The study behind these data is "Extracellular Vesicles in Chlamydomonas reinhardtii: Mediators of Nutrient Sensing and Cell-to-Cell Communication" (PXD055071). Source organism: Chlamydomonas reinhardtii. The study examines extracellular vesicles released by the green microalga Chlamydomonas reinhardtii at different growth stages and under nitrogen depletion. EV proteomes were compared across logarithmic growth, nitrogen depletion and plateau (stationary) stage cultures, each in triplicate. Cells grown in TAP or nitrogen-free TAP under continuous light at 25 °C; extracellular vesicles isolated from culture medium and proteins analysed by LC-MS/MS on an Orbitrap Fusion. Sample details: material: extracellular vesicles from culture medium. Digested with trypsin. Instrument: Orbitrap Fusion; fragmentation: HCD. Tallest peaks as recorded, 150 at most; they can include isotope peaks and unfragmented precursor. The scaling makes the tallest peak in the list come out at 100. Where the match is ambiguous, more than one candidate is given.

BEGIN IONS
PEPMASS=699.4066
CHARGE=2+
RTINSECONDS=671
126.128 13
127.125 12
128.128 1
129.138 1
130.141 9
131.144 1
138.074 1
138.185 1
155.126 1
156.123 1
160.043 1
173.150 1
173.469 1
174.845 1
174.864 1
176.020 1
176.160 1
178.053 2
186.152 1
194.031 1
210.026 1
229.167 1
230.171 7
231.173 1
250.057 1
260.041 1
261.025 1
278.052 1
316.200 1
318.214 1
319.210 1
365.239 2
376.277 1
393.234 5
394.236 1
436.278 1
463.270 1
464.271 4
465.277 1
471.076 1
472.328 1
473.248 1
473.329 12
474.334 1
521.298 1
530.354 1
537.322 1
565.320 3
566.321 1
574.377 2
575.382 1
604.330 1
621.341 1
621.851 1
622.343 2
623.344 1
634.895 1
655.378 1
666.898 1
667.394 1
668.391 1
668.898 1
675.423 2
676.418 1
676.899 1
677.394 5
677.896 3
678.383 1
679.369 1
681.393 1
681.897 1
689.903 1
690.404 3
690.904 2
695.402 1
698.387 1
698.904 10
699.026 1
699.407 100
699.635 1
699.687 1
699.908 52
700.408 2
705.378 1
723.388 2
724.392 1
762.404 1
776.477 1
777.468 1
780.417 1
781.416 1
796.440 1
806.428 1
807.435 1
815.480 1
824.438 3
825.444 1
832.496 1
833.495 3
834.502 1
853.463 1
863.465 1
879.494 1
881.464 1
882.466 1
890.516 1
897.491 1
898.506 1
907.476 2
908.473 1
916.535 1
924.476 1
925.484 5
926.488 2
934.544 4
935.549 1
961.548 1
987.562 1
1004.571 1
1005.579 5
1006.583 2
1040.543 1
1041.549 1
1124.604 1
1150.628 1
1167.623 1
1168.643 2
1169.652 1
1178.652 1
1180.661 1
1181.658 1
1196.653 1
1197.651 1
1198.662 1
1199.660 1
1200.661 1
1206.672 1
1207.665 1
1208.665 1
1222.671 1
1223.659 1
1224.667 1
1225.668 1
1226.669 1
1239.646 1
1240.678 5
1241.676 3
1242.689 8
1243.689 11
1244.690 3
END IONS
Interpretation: (+229.16)-YATGTTTPK(+229.16) (0.99)
Mods: a TMT 6/10/11-plex tag on the N-terminus and a TMT 6/10/11-plex tag on K9 | Formula: C57[13C]8H106N12[15N]2O19 | Monoisotopic mass: 1396.7968 Da | Share of listed intensity explained: 76% | Bond coverage: 8 of 8 | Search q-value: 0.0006 | Peptide ends: one end was not made by the enzyme
Ions assigned:
m/z 376.277: y1 +K(+229.16)
m/z 473.329: y2 +P
m/z 574.377: y3 +T
m/z 675.423: y4 +T
m/z 776.477: y5 +T
m/z 833.495: y6 +G
m/z 934.544: y7 +T
m/z 1005.579: y8 +A
m/z 393.234: b1 +(+229.16)-Y
m/z 464.271: b2 +A
m/z 565.320: b3 +T
m/z 622.343: b4 +G
m/z 723.388: b5 +T
m/z 824.438: b6 +T
m/z 925.484: b7 +T
m/z 815.480: y6-H2O
m/z 916.535: y7-H2O
m/z 987.562: y8-H2O
m/z 604.330: b4-H2O
m/z 705.378: b5-H2O
m/z 806.428: b6-H2O
m/z 907.476: b7-H2O
m/z 365.239: a1
m/z 436.278: a2
m/z 537.322: a3
m/z 796.440: a6
m/z 897.491: a7
m/z 690.404: prec-H2O^2+
m/z 699.407: prec^2+
m/z 230.171: cleaved tag
m/z 126.128: reporter
m/z 127.125: reporter
m/z 128.128: reporter
m/z 129.138: reporter
m/z 130.141: reporter
m/z 131.144: reporter
m/z 231.173: cleaved tag isotope
m/z 394.236: b1 isotope
m/z 465.277: b2 isotope
m/z 474.334: y2 isotope
m/z 566.321: b3 isotope
m/z 575.382: y3 isotope
m/z 623.344: b4 isotope
m/z 690.904: prec-H2O^2+ isotope
m/z 699.908: prec^2+ isotope
m/z 700.408: prec^2+ 2nd isotope
m/z 724.392: b5 isotope
m/z 807.435: b6-H2O isotope
m/z 825.444: b6 isotope
m/z 834.502: y6 isotope
m/z 908.473: b7-H2O isotope
m/z 926.488: b7 isotope
m/z 935.549: y7 isotope
m/z 1006.583: y8 isotope